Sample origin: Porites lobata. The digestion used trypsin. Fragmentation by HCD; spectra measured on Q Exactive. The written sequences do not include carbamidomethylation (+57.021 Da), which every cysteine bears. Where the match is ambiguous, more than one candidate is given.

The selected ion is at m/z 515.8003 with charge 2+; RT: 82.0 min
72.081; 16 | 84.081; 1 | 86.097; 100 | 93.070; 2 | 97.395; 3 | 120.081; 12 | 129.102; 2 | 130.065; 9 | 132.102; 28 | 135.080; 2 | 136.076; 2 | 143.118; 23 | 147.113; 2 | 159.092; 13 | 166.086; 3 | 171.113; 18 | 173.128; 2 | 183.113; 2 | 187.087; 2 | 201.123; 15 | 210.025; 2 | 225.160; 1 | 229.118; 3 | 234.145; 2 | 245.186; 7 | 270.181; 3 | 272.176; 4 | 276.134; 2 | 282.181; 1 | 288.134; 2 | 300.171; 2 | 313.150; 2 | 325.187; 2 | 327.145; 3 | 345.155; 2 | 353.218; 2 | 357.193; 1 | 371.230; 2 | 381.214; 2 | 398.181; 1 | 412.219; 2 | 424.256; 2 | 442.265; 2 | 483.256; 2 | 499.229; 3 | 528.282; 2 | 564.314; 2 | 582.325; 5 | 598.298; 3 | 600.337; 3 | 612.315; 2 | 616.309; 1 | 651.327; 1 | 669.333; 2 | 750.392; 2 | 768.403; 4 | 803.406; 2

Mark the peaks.
immonium L/I (86.097); y1 (132.102); a2 (143.118); b2 (171.113); immonium V (72.081); int VT (201.123); immonium W (159.092); y2 (245.186); b7-H2O (582.325); b8-H2O (768.403); int WI-CO (272.176); b3 (270.181); int GTW-H2O (327.145); b7 (600.337); int WI (300.171); b5-H2O (424.256); b5 (442.265); b4 (371.230); int VT-H2O (183.113); b4-H2O (353.218); int VT-CO (173.128); int GTW (345.155); int TW (288.134)

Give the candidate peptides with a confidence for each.
AVVTAGTWIL
Confidence: confident, 99%

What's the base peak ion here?
The annotation at m/z 86.097 is immonium L/I, which stands for the immonium ion of leucine or isoleucine.